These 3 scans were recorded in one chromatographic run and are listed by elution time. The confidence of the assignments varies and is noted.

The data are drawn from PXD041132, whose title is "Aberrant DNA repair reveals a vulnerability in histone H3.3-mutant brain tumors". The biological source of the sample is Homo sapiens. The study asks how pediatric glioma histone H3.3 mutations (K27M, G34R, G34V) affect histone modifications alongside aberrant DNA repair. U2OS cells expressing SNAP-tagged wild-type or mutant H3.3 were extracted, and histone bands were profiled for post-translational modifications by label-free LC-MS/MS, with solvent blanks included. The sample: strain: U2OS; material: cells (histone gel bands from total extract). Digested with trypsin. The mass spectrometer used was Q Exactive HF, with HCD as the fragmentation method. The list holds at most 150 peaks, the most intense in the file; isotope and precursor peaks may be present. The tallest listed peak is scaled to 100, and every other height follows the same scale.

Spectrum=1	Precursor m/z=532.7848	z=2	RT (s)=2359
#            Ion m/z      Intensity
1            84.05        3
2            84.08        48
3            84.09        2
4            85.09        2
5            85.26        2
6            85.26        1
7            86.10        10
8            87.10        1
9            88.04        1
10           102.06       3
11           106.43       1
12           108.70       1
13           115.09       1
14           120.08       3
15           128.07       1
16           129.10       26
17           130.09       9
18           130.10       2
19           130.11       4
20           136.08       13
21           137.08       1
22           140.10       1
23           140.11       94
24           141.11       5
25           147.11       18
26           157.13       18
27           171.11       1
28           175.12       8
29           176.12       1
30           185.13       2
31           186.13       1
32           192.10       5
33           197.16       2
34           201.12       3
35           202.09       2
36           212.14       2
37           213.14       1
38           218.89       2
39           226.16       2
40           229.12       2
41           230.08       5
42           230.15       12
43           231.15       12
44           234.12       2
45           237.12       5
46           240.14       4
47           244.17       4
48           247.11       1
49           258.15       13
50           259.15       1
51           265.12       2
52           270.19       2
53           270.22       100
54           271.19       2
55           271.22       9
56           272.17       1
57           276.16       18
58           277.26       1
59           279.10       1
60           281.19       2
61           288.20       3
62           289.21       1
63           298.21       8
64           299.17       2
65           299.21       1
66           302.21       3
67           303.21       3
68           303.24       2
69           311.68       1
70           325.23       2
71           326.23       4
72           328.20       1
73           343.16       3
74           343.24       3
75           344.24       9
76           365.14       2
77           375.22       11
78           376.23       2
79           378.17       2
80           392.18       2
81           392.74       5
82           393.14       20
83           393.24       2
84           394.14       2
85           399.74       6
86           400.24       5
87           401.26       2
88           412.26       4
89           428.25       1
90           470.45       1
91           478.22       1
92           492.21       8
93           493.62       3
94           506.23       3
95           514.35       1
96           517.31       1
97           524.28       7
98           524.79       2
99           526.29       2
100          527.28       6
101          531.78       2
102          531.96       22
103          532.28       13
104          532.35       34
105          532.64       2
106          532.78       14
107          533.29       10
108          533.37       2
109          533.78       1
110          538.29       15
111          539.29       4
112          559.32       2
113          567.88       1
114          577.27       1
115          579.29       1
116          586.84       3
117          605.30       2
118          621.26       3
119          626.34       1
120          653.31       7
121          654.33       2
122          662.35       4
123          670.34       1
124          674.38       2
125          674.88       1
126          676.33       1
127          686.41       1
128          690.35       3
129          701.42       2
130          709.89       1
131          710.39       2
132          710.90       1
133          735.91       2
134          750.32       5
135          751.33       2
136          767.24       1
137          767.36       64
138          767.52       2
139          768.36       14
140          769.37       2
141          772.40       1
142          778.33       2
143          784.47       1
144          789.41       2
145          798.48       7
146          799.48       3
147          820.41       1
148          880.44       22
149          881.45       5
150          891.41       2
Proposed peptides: {"K[Propionyl]INDYVEK": "probable"}
Interpreted peaks:
84.05,Imm-E-H2O
84.08,Imm-K-NH3
85.09,Imm-K-NH3 isotope
86.10,Imm-L/I
87.10,Imm-L/I isotope
88.04,Imm-D
102.06,Imm-E
129.10,y1-H2O+
130.09,y1-NH3+
130.11,y1-H2O+ isotope
136.08,Imm-Y
137.08,Imm-Y isotope
147.11,y1+
157.13,a1+
201.12,VE-CO internal
229.12,VE internal
230.08,ND internal
258.15,y2-H2O+
259.15,y2-H2O+ isotope
270.22,a2+
271.22,a2+ isotope
276.16,y2+
279.10,DY internal
281.19,b2-NH3+
298.21,b2+
343.16,IND internal
375.22,y3+
376.23,y3+ isotope
378.17,DYV internal
392.18,YVE internal
393.14,NDY internal
394.14,NDY internal isotope
412.26,b3+
492.21,NDYV internal
506.23,INDY internal
527.28,b4+
532.78,precursor++
533.29,precursor++ isotope
538.29,y4+
539.29,y4+ isotope
653.31,y5+
662.35,a5+
690.35,b5+
767.36,y6+
768.36,y6+ isotope
772.40,b6-NH3+
789.41,b6+
880.44,y7+
881.45,y7+ isotope

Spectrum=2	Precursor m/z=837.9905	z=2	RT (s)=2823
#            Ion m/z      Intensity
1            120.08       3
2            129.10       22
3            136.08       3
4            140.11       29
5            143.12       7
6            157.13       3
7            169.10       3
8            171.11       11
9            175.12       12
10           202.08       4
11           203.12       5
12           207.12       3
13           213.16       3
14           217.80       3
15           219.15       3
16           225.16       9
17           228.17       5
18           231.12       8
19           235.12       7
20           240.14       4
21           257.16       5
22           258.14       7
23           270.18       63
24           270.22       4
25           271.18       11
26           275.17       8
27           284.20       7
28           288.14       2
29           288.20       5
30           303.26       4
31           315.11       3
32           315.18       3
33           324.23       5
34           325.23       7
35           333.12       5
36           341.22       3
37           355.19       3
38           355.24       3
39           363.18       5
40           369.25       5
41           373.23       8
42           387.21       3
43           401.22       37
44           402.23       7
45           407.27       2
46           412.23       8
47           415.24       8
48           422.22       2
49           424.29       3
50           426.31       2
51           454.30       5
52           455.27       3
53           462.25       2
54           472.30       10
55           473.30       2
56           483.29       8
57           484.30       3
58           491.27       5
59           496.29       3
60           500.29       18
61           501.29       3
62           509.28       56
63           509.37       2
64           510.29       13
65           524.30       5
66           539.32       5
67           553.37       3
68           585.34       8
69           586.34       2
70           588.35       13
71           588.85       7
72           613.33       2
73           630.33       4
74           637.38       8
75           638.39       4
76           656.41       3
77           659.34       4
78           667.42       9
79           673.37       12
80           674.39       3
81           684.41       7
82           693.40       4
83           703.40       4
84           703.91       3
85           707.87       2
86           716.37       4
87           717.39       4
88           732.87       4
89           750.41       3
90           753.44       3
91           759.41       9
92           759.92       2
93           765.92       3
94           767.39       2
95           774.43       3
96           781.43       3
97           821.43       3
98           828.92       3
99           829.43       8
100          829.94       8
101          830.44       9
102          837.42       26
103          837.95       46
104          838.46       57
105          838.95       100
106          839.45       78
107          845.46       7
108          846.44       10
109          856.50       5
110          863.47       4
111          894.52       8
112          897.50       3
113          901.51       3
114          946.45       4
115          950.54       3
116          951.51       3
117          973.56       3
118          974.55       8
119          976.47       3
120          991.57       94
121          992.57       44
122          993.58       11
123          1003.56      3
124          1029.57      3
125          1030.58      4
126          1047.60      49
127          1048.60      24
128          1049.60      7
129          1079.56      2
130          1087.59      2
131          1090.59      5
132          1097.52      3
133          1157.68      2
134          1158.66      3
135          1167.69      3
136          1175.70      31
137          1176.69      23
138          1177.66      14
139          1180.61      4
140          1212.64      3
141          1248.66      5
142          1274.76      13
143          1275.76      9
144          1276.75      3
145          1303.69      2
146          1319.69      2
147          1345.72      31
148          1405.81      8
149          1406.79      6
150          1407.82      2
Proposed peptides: {"GLVMVK[Propionyl]PGSIKPHQK": "probable"}
Interpreted peaks:
129.10,y1-H2O+
143.12,a2+
171.11,b2+
203.12,VM-CO internal
207.12,PH-CO internal
213.16,LV internal
231.12,VM internal
235.12,PH internal
257.16,y2-H2O+
258.14,y2-NH3+
270.18,b3+
271.18,b3+ isotope
275.17,y2+
284.20,VK[Propionyl] internal
363.18,PHQ internal
373.23,a4+
401.22,b4+
402.23,b4+ isotope
412.23,y3+
415.24,MVK[Propionyl] internal
472.30,a5+
483.29,PGSIK internal
484.30,PGSIK internal isotope
496.29,y9++
500.29,b5+
501.29,b5+ isotope
509.28,y4+
510.29,y4+ isotope
588.35,y10++
588.85,y10++ isotope
637.38,y5+
638.39,y5+ isotope
684.41,b6+
703.40,y12++
703.91,y12++ isotope
894.52,y8+
973.56,y9-H2O+
974.55,y9-NH3+
991.57,y9+
992.57,y9+ isotope
993.58,y9+ 2nd isotope
1157.68,y10-H2O+
1158.66,y10-NH3+
1175.70,y10+
1176.69,y10+ isotope
1274.76,y11+
1275.76,y11+ isotope
1405.81,y12+

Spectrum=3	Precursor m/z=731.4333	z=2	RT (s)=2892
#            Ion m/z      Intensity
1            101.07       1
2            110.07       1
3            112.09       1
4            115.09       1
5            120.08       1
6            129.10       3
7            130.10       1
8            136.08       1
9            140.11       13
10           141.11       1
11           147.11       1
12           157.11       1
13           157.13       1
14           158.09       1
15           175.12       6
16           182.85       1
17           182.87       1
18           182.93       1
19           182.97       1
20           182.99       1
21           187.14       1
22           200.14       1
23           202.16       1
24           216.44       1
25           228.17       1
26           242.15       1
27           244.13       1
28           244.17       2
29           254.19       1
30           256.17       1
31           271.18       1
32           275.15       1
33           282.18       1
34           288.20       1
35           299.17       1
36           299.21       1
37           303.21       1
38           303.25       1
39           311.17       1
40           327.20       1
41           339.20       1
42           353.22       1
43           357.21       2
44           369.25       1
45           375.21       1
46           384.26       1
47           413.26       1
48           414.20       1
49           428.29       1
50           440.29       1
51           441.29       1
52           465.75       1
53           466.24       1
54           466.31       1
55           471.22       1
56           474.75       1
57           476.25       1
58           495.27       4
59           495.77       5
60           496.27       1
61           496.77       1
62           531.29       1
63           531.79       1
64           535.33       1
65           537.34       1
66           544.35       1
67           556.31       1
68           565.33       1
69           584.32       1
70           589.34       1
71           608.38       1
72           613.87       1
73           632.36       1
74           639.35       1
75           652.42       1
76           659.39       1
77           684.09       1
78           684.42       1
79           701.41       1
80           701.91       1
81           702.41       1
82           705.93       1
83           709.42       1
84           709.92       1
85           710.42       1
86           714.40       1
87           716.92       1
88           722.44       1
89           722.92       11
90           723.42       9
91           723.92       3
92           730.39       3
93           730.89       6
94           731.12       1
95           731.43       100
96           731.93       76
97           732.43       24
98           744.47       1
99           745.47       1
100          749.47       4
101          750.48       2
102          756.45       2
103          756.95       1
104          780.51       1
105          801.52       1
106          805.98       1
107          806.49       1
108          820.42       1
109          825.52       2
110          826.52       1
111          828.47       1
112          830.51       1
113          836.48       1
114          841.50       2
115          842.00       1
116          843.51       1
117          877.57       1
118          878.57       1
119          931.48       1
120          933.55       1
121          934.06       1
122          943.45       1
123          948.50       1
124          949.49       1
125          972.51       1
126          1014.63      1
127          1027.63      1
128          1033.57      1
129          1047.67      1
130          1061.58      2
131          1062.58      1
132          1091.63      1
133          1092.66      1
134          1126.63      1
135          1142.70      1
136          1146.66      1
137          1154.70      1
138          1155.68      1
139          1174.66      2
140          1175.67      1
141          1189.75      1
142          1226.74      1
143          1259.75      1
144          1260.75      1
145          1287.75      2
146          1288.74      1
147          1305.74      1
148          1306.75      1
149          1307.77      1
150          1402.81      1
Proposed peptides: {"K[Propionyl]GGDGIKPPPIIGR isolated at M+1": "uncertain"}
Interpreted peaks:
112.09,Imm-R-NH3
157.11,y1-H2O+
157.13,a1+
158.09,y1-NH3+
175.12,y1+
242.15,b2+
271.18,a3+
299.17,b3+
414.20,b4+
441.29,y4-NH3+
471.22,b5+
584.32,b6+
652.42,y6+
749.47,y7+
750.48,y7+ isotope
877.57,y8+
878.57,y8+ isotope
1047.67,y10+